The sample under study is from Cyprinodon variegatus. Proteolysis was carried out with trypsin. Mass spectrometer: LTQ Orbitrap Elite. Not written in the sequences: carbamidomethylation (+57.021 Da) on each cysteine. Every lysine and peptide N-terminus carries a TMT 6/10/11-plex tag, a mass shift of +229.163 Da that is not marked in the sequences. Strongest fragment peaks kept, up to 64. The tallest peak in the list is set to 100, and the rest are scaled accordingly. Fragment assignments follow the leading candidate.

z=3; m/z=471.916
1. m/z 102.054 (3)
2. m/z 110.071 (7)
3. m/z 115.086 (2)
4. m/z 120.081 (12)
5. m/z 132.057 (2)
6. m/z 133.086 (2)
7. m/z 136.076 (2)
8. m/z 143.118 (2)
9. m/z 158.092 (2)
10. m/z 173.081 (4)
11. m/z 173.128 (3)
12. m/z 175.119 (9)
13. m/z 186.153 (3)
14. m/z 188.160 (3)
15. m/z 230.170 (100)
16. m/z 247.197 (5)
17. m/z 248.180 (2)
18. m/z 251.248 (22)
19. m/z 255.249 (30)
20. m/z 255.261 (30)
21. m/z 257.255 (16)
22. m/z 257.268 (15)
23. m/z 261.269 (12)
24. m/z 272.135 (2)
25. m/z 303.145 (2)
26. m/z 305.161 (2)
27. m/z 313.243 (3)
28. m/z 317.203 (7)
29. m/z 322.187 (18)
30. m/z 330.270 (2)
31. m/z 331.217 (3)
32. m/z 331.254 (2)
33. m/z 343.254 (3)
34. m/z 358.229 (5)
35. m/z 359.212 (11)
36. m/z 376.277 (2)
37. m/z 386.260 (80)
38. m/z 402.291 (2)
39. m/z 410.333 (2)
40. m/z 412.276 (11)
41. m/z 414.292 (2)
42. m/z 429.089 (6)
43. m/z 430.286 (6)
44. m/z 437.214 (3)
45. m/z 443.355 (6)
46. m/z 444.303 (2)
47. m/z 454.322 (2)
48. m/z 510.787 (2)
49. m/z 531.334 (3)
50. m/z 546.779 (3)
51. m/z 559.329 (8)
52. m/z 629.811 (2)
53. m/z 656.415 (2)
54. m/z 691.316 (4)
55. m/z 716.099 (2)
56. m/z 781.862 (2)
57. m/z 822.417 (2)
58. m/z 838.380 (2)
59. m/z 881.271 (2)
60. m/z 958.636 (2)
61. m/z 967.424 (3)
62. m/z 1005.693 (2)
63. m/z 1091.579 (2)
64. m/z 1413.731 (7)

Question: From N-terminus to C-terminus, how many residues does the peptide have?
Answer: 9 amino acid residues.

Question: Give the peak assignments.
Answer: 175.12 -> y1, 322.19 -> y2, 437.21 -> y3, 317.20 -> b1, 430.29 -> b2, 559.33 -> b3, 546.78 -> b7²⁺, 158.09 -> y1-NH3, 305.16 -> y2-NH3, 691.32 -> y5-NH3, 838.38 -> y6-NH3, 967.42 -> y7-NH3, 412.28 -> b2-H2O, 402.29 -> a2, 531.33 -> a3, 1413.73 -> p, 102.05 -> imm(E), 120.08 -> imm(F), 230.17 -> intact tag

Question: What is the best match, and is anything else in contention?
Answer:
1. SLEFDRDFR | 99%

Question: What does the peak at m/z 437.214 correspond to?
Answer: m/z 437.214 is y3: the last 3 residues (DFR), charge 1+.